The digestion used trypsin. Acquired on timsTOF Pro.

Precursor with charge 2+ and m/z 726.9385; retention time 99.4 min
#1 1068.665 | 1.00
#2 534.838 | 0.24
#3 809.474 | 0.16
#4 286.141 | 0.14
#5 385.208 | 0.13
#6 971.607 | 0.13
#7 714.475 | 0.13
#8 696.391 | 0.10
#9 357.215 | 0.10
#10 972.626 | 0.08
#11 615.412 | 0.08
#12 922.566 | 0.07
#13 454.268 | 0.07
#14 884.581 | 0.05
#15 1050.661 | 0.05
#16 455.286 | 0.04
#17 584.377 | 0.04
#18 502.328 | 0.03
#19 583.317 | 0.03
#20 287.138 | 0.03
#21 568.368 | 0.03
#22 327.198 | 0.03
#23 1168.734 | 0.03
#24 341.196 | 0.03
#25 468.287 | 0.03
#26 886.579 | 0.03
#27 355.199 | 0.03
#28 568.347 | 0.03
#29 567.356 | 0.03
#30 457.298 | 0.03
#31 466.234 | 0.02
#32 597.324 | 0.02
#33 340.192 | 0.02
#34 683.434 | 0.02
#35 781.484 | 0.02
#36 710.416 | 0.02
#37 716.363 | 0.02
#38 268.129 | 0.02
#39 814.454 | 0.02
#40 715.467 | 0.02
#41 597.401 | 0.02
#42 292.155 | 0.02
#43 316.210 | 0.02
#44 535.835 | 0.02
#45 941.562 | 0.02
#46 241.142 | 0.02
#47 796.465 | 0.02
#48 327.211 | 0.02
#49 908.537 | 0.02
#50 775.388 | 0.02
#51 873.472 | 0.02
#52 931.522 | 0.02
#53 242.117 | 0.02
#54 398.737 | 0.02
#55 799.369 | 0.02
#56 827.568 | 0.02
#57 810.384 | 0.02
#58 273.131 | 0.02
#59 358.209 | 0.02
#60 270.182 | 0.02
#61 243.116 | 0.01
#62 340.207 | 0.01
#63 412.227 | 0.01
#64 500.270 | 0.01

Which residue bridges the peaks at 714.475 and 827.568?
The step is 113.093; leucine or isoleucine (L/I) has residue mass 113.084 and matches it.

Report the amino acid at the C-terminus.
Lysine [K].

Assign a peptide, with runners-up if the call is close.
GDLVPSGIVLELLK
Conf.: almost certain

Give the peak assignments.
502.328: y4
615.412: y5
714.475: y6
827.568: y7
884.581: y8
971.607: y9
1068.665: y10
534.838: y10²⁺
584.377: y11²⁺
286.141: b3
385.208: b4
597.401: y5-H2O
1050.661: y10-H2O
268.129: b3-H2O
357.215: a4
270.182: int GIV
355.199: int PSGI
454.268: int PSGIV
455.286: int IVLE
567.356: int PSGIVL

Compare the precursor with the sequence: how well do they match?
Theory gives m/z 726.9372; the error is then +1.7 ppm.

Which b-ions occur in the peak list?
b3 and b4.

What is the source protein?
Adenylate kinase isoenzyme 5 (AK5, Q9Y6K8), residues 432 to 445.